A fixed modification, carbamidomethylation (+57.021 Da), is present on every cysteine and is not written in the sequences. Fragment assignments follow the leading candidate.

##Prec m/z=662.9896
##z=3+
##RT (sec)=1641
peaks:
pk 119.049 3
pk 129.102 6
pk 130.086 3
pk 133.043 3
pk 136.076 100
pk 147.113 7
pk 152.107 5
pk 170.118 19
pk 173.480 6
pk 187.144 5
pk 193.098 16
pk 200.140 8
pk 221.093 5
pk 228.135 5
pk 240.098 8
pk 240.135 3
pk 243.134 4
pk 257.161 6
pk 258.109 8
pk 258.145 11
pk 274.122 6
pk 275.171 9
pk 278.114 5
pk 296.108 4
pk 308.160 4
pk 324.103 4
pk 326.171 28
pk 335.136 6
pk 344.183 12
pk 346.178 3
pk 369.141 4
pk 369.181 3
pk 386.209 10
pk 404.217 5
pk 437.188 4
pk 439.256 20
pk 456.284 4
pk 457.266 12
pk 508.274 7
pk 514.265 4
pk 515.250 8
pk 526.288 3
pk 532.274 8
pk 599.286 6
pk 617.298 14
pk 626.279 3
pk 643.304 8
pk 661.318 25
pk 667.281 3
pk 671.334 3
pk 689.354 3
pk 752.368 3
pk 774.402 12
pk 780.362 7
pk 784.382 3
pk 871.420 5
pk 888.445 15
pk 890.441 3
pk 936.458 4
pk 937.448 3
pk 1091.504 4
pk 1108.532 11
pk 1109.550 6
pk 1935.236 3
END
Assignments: y1 +K = 147.11, y2 +Q = 275.17, y3 +E = 404.22, y4 +Q = 532.27, y5 +E = 661.32, y6 +I = 774.40, y7 +N = 888.45, y9 +GY = 1108.53, b2 +EK[+86.0368] = 344.18, b3 +L = 457.27, b4 +C = 617.30, b5 +Y = 780.36, b7 +VG = 936.46, y1-H2O = 129.10, y1-NH3 = 130.09, y2-H2O = 257.16, y2-NH3 = 258.15, y4-H2O = 514.27, y4-NH3 = 515.25, y5-H2O = 643.30, y7-NH3 = 871.42, y9-NH3 = 1091.50, b2-H2O = 326.17, b3-H2O = 439.26, b4-H2O = 599.29, a5 = 752.37, GY-CO internal = 193.10, NI-CO internal = 200.14, GY internal = 221.09, NI internal = 228.14, EQ-H2O internal = 240.10, IE internal = 243.13, EQ internal = 258.11, LC internal = 274.12, YN internal = 278.11, CY-CO internal = 296.11, CY internal = 324.10, GYN internal = 335.14, LCY internal = 437.19, imm C(cam) = 133.04, imm Y = 136.08
Peptide: EK[+86.0368]LCYVGYNIEQEQK
Est. probability: 90%
Elemental formula: C87H135N21O30S | Theoretical neutral mass: 1985.9404 Da | Mass error: +3.3 ppm | Intensity explained: 80% | Bond coverage: 13 of 14 | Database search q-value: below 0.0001 | Precursor neutral mass: 1985.947 Da | Residues whose order the peaks leave open: E1-K2

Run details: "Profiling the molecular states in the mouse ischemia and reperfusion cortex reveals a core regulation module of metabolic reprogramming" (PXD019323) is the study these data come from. Sample species: Mus musculus. Proteins were digested with trypsin. Data were collected with HCD fragmentation on Q Exactive Plus.